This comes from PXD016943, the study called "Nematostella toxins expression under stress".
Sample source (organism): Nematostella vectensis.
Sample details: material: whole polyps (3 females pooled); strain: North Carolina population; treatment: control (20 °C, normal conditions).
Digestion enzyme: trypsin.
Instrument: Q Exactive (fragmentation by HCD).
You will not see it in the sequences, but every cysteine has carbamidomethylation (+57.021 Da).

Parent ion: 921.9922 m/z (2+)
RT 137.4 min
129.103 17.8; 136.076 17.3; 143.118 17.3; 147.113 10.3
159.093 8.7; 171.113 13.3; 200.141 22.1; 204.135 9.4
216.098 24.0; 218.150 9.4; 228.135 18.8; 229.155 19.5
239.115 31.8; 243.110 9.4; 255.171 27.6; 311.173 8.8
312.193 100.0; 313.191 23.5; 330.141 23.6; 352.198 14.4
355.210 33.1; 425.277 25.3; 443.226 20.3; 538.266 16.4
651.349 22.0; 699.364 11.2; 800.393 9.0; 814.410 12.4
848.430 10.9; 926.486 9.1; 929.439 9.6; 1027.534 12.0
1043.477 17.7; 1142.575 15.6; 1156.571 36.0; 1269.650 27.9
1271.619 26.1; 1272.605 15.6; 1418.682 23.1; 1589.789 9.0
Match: THLDALYDNLLSQNLL (confidence 99%)
Chemical formula: C82H131N21O27
Theoretical neutral mass: 1841.9523 Da
Error: +9.5 ppm
Share of listed intensity explained: 32%
Cleavages seen: 9 of 15
Protein match: PCI domain-containing protein (NEMVEDRAFT_v1g219029, A7SXG5)
Protein's organism: Nematostella vectensis
Residues the ladder does not order: T1-H2, D4-A5, S12-L16
Assigned peaks:
b(2) +TH	239.115
b(3) +L	352.198
b(5) +DA	538.266
b(6) +L	651.349
b(7) +Y	814.410
b(8) +D	929.439
b(9) +N	1043.477
b(10) +L	1156.571
b(11) +L	1269.650
int(SQN)	330.141
int(LSQN)	443.226
Imm-Y	136.076